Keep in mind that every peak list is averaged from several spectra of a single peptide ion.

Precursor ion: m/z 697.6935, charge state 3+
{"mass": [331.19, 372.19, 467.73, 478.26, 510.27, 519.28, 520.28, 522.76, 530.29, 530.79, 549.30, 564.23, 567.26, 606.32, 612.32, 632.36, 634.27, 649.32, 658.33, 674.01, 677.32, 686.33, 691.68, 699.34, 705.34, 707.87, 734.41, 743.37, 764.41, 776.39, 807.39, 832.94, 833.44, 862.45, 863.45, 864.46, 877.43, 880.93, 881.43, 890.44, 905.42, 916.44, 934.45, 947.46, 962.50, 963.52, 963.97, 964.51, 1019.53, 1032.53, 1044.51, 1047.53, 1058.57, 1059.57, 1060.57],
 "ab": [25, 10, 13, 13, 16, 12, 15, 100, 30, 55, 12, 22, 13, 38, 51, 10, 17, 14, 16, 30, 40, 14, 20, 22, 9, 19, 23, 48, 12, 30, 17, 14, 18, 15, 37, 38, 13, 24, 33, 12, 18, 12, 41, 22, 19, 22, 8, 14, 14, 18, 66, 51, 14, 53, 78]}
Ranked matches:
  APEEHLVTGLPGFHGAFPSK, 0.99
PTMs: none | Monoisotopic mass: 2090.0585 Da | Intensity explained: 58% | Bonds covered: 15 of 19 | Stretches of unproven order: P2-E4, P18-K20
Peak identities: 522.76: y10^2+ | 1044.51: y10 | 1047.53: b10 | 743.37: y7 | 934.45: b9 | 677.32: b6 | 606.32: y6 | 881.43: b17^2+ 13C | 776.39: b7 | 674.01: y19^3+ | 331.19: y3 | 880.93: b17^2+ | 947.46: y9 | 564.23: b5 | 691.68: p-18^3+ | 707.87: y14^2+ | 833.44: y16^2+ 13C | 807.39: b16^2+ | 658.33: y13^2+ | 649.32: a6 | 1019.53: a10 | 832.94: y16^2+ | 877.43: b8 | 467.73: b9^2+ | 567.26: int(PGFHGA) | 478.26: y4 | 916.44: b9-18 | 549.30: y5 | 890.44: y8 | 764.41: y15^2+ | 372.19: y7^2+ | 705.34: int(PEEHLV) | 963.97: b19-18^2+

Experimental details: This one is from Zea mays. The spectra were recorded with CID fragmentation.